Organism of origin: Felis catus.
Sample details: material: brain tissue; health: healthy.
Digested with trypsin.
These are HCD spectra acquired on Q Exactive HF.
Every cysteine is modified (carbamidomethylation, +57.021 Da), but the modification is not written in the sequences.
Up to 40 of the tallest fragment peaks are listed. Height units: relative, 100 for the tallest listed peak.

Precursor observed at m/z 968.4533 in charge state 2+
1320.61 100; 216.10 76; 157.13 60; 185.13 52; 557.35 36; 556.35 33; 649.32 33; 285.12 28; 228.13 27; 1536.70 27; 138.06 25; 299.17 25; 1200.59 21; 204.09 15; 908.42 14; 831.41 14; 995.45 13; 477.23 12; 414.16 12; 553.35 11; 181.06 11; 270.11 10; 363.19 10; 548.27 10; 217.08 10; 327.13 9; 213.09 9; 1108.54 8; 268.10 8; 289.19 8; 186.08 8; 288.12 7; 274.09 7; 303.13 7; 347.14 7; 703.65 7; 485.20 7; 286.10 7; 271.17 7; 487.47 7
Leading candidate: AISQSEPDLSCVTANTDK 0.99
Precursor error: +1.5 ppm
Explained intensity: 55%
Backbone bonds with an ion: 10 of 17
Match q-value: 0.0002
Protein match: Voltage-dependent R-type calcium channel subunit alpha (CACNA1E, A0ABI7WIT3)
Location: 1212-1229
Measured neutral mass: 1934.892 Da
Residues whose order the peaks leave open: A1-I2, S3-Q4, S5-E6, P7-D8, C11-V12, T16-K18
Assignments: 157.13 a2 | 185.13 b2 | 213.09 PD internal | 216.10 SQ internal | 217.08 SE internal | 347.14 SCV internal | 363.19 y3 | 477.23 y4 | 548.27 y5 | 649.32 y6 | 908.42 y8 | 995.45 y9 | 1108.54 y10 | 1320.61 y12 | 1536.70 y14